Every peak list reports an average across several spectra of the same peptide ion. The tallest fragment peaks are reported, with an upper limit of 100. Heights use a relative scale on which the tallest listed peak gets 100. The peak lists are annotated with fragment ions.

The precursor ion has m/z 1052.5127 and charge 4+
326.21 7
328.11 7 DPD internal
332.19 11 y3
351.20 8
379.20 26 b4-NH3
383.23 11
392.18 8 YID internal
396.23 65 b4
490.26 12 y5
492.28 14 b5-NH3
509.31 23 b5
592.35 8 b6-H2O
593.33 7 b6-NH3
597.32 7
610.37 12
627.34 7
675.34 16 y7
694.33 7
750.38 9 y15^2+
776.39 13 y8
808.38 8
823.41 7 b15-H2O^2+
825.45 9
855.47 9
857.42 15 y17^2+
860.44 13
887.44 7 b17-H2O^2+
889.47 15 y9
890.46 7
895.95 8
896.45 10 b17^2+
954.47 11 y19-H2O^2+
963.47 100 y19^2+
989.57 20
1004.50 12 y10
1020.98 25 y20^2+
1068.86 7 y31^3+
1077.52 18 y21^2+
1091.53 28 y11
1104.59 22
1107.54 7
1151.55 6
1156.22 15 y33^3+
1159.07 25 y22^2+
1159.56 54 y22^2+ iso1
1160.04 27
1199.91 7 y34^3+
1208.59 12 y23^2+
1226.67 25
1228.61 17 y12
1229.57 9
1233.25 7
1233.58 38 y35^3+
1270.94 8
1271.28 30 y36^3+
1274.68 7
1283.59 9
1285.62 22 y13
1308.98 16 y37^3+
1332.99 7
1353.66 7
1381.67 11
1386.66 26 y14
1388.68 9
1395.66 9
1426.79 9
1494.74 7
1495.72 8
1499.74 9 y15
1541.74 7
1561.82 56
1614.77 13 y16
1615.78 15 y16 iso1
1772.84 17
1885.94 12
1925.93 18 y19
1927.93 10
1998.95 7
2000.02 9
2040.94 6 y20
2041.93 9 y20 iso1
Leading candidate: NPALITMFDR[+0.9840]PTFSAGAVYIDPDVDITGHSDLTGQSANAK
P(correct): 99%
Elemental formula: C184H284N48O63S; Share of listed intensity explained: 64%; Cleavages seen: 24 of 39

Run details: Taxon: Escherichia coli. Fragmentation technique: HCD.